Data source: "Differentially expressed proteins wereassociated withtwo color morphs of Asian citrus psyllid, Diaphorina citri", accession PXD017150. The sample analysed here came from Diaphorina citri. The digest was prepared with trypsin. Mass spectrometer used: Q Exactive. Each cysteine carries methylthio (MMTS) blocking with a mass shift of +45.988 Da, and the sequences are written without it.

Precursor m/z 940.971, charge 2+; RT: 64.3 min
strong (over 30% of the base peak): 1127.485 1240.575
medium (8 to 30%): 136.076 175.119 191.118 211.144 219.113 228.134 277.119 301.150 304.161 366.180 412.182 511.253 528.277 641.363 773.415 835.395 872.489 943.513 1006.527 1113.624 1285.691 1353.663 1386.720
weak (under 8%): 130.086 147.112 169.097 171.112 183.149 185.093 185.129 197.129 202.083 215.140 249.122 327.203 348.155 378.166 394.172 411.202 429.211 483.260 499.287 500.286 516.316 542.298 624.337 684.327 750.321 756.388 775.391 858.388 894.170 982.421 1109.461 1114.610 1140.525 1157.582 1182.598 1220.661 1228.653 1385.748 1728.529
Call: AGVSNVILPGDSCAFGSLK (0.90)
Modifications: only the fixed ones; Share of listed intensity explained: 51%; Cleavages seen: 7 of 18; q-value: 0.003; From protein: Phosphate carrier protein, mitochondrial (LOC103513298, A0A1S4EGC2); Protein positions: 23-41; Observed mass: 1879.927 Da; Stretches of unproven order: A1-V3, S4-N5, P9-D11, S12-L18
Ions assigned: 130.086 y1-NH3 | 147.112 y1 | 183.149 LP-CO internal | 191.118 AF-CO internal | 202.083 SN internal | 211.144 LP internal | 219.113 AF internal | 228.134 b3 | 301.150 VSN internal | 327.203 NVI internal | 411.202 b5-H2O | 412.182 b5-NH3 | 429.211 b5 | 500.286 a6 | 511.253 b6-NH3 | 528.277 b6 | 624.337 b7-NH3 | 641.363 b7 | 858.388 y8 | 1006.527 b11-NH3 | 1109.461 y11-H2O | 1127.485 y11 | 1240.575 y12 | 1353.663 y13